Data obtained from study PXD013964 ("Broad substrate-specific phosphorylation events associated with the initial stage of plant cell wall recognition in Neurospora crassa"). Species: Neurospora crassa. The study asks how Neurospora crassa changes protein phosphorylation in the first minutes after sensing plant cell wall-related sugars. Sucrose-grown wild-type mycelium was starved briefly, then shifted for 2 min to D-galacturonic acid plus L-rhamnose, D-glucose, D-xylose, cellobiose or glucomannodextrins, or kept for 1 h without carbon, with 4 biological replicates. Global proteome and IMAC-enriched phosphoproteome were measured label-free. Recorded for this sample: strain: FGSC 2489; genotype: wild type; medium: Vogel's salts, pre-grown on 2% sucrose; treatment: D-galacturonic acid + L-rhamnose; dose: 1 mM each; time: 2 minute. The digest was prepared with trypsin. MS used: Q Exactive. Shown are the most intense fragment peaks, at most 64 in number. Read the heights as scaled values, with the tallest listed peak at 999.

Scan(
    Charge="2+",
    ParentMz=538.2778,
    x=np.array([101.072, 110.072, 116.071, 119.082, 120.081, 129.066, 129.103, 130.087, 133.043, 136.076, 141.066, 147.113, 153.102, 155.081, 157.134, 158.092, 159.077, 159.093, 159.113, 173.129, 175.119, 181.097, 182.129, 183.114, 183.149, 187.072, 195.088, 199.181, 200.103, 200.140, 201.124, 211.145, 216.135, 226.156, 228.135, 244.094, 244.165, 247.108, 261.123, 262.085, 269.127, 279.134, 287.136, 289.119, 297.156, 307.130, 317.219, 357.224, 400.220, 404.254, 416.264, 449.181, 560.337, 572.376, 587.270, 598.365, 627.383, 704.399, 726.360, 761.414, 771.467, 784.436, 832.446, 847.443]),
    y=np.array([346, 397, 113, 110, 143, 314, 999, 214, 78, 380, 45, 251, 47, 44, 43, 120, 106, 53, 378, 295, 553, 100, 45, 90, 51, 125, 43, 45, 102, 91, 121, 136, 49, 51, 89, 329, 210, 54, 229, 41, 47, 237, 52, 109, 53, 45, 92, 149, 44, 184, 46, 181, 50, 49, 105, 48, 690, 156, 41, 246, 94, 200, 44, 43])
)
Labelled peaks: y(1) = 147.113, y(3) = 317.219, y(4) = 404.254, y(6) = 560.337, y(8) = 704.399, y(9) = 761.414, y(10) = 832.446, b(2) = 129.066, b(3) = 244.094, y(1)-H2O = 129.103, y(1)-NH3 = 130.087, a(2) = 101.072
Sequence: GADAGGSGVSGLK, 90%
Modified residues: none
Elemental formula: C43H74N14O18
Intensity explained: 32%
Bond coverage: 8 of 12
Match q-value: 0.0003
Protein match: DNA replication licensing factor MCM6 (NCU05194, Q7S9D8)
Neutral mass: 1074.541 Da
Order taken from the database: G1-A2, G6-S7, G8-V9, G11-L12